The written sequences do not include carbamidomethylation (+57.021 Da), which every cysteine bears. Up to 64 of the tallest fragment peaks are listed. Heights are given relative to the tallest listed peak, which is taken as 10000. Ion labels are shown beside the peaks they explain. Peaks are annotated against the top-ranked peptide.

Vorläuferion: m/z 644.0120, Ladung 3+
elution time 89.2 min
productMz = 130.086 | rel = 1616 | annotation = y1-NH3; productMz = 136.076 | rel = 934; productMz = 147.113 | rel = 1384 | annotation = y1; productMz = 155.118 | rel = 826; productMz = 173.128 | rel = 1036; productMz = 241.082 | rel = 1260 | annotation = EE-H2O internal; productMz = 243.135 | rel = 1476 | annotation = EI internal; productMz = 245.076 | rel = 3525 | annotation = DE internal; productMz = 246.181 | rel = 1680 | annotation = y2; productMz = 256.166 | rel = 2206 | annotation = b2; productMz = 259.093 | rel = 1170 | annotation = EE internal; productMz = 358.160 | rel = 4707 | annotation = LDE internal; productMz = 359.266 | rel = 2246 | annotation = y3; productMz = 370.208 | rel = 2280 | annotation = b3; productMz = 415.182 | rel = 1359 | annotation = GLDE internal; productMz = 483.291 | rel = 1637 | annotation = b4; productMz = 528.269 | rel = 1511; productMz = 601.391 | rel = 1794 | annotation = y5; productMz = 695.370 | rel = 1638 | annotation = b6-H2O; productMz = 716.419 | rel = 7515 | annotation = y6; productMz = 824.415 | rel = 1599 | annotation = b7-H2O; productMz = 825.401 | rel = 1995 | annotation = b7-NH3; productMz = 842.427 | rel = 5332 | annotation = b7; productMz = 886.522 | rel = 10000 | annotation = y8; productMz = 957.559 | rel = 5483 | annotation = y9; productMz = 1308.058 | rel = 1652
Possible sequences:
* [Formyl]-VKNLTEEMAGLDEIIVK	70%
* VK[Formyl]NLTEEMAGLDEIIVK	15%
The site of the modification is ambiguous.
Source protein: Myosin-7 (Myh7, Q91Z83)
Location: 975-991
Measured neutral mass: 1929.014 Da

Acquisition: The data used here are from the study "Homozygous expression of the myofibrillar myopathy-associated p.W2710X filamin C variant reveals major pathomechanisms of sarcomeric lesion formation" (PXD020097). Species sampled: Mus musculus. The sample: material: soleus muscle fiber sarcoplasm, laser-microdissected; extract: tryptic digest. Protease for the digest: trypsin. Acquired on Q Exactive.